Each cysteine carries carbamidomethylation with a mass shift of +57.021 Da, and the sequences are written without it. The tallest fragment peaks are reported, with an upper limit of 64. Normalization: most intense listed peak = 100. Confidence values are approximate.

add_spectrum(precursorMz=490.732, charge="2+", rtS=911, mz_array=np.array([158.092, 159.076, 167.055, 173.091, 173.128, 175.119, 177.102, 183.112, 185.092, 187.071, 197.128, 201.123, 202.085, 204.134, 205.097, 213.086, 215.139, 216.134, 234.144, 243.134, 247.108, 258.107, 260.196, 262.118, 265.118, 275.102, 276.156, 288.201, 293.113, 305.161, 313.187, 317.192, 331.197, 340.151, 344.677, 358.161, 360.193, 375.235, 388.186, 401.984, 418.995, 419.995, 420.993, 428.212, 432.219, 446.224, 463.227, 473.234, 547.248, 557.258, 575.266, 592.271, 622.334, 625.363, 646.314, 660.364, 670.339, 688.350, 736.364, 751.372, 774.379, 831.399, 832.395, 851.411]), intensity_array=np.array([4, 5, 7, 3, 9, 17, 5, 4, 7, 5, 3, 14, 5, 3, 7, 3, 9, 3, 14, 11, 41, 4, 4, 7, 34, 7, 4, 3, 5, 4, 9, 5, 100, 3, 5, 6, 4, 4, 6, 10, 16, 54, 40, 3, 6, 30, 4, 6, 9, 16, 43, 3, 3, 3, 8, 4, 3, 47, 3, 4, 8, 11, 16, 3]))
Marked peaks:
234.144: y2
331.197: y3
446.224: y4
575.266: y5
688.350: y6
344.677: y6++
851.411: y7
293.113: b2
216.134: y2-H2O
313.187: y3-H2O
428.212: y4-H2O
557.258: y5-H2O
670.339: y6-H2O
275.102: b2-H2O
388.186: b3-H2O
265.118: a2
185.092: int PS
213.086: int DP
215.139: int LE-CO
243.134: int LE
340.151: int LED-H2O
358.161: int LED
Match: EYLEDPSK, probability 99%
Elemental formula: C43H65N9O17
Matched intensity: 49%

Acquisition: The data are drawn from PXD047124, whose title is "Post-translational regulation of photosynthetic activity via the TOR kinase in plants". The biological source of the sample is Nicotiana benthamiana. Recorded for this sample: material: leaf; treatment: biotin labelling; time: 30 min; extract: streptavidin enrichment of biotinylated proteins. Peptides were produced with trypsin as the protease. Instrument: Q Exactive (fragmentation by HCD).